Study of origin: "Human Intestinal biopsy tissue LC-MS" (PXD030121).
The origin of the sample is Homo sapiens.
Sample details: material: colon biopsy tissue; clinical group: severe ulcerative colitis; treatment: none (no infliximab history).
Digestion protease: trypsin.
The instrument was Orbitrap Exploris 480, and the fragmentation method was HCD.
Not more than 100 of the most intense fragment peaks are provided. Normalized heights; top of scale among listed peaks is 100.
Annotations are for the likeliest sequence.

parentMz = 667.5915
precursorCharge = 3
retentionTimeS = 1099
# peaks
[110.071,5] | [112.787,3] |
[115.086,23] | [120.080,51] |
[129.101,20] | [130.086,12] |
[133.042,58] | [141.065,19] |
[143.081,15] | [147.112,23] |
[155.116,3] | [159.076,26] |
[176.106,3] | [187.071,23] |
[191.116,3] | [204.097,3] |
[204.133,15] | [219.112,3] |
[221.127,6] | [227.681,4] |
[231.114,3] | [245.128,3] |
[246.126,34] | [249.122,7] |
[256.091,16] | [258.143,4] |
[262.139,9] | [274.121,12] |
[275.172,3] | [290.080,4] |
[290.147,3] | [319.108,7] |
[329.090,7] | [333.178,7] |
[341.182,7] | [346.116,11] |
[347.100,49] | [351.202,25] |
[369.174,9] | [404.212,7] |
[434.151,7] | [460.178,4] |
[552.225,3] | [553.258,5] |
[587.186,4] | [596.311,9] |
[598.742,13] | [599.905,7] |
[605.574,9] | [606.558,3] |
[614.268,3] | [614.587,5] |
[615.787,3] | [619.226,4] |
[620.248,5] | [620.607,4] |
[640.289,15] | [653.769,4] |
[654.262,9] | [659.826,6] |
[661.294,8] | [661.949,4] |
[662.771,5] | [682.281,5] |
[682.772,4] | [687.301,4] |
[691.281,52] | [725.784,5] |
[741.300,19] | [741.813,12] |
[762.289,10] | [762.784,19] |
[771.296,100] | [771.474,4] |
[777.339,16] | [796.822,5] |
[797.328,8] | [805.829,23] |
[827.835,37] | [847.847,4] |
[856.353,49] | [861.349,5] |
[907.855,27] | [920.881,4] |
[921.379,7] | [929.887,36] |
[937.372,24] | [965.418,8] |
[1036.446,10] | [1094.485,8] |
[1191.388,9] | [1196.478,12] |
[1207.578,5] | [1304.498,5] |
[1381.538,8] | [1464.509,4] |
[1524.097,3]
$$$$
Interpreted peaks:
147.112  y1
204.133  y2
351.202  y3
176.106  y3^2
553.258  y5
640.289  y6
937.372  y8
1036.446  y9
1196.478  y10
598.742  y10^2
662.771  y11^2
691.281  y12^2
771.296  y13^2
827.835  y14^2
552.225  y14^3
907.855  y15^2
605.574  y15^3
187.071  b2
347.100  b3
460.178  b4
129.101  y1-H2O
130.086  y1-NH3
653.769  y11-H2O^2
654.262  y11-NH3^2
682.281  y12-H2O^2
682.772  y12-NH3^2
762.289  y13-H2O^2
762.784  y13-NH3^2
329.090  b3-H2O
159.076  a2
319.108  a3
246.126  internal C(+57.02)L-CO
274.121  internal C(+57.02)L
290.080  internal EC(+57.02)
346.116  internal C(+57.02)GQ
434.151  internal C(+57.02)LC(+57.02)
110.071  H immonium
120.080  F immonium
133.042  C(cam) immonium
Interpretation: GEC(+57.02)LC(+57.02)GQC(+57.02)VC(+57.02)HSSDFGK (99%)
PTMs: carbamidomethylation on C3, carbamidomethylation on C5, carbamidomethylation on C8 and carbamidomethylation on C10 | Elemental formula: C78H121N25O29S4 | Theoretical neutral mass: 1999.7645 Da | Cleavages seen: 13 of 16 | Source protein: Integrin beta-3 (ITGB3, P05106) | Position in protein: 525-541